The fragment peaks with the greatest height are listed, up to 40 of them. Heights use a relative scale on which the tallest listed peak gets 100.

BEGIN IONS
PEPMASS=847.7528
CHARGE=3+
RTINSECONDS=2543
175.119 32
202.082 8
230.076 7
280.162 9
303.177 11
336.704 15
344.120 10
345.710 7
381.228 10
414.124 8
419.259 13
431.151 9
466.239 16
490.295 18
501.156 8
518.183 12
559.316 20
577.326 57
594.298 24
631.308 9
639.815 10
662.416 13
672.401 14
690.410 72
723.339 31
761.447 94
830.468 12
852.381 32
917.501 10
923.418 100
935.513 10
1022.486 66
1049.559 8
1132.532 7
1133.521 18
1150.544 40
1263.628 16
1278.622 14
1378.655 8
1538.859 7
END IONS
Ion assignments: 175.119 is y1 +R, 303.177 is y2 +Q, 466.239 is y3 +Y, 594.298 is y4 +Q, 723.339 is y5 +E, 852.381 is y6 +E, 923.418 is y7 +A, 1022.486 is y8 +V, 1150.544 is y9 +Q, 1263.628 is y10 +L, 1378.655 is y11 +D, 419.259 is b1 +(+304.21)-N, 490.295 is b2 +A, 577.326 is b3 +S, 690.410 is b4 +L, 761.447 is b5 +A, 935.513 is b7 +SS, 1049.559 is b8 +N, 1278.622 is b10 +ND, 1132.532 is y9-H2O, 1133.521 is y9-NH3, 559.316 is b3-H2O, 672.401 is b4-H2O, 830.468 is b6-H2O, 917.501 is b7-H2O, 662.416 is a4, 202.082 is SN internal, 230.076 is ND internal, 344.120 is NND internal, 431.151 is SNND internal
Top hit: (+304.21)-NASLASSNNDLQVAEEQYQR
Conf.: 0.99
Could also be: nothing close
Calculated monoisotopic mass: 2540.2428 Da
Error: -2.4 ppm
Explained intensity: 89%
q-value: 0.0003
Protein: Golgin subfamily A member 3 (GOLGA3, Q08378)
Position in protein: 495-514
Organism: Homo sapiens
Measured neutral mass: 2540.237 Da

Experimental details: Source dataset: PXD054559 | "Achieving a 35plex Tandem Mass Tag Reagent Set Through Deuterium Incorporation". The analysed material came from Homo sapiens. Recorded for this sample: material: cells. The protein sample was treated with trypsin for digestion. Peptides were fragmented with HCD.